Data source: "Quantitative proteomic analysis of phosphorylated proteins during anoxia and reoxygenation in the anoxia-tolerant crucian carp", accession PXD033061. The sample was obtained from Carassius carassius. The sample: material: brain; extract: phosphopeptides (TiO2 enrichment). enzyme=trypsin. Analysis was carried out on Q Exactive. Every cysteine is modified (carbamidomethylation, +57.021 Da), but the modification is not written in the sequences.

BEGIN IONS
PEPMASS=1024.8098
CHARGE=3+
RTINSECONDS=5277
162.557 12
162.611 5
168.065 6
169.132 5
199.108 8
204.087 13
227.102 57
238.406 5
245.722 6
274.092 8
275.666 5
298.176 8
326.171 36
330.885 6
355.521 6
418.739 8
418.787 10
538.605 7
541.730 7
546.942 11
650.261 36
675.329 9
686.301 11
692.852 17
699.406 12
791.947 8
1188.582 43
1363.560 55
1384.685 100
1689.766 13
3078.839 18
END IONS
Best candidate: DGASDNETKSDSGVPEVPVSADDTPEVLNK, 60%
Neutral mass: 3071.408 Da
Assigned peaks:
699.406 y6
1188.582 y11
1384.685 y13
692.852 y13²⁺
1363.560 b14
199.108 TP internal
227.102 PE internal
326.171 VPE internal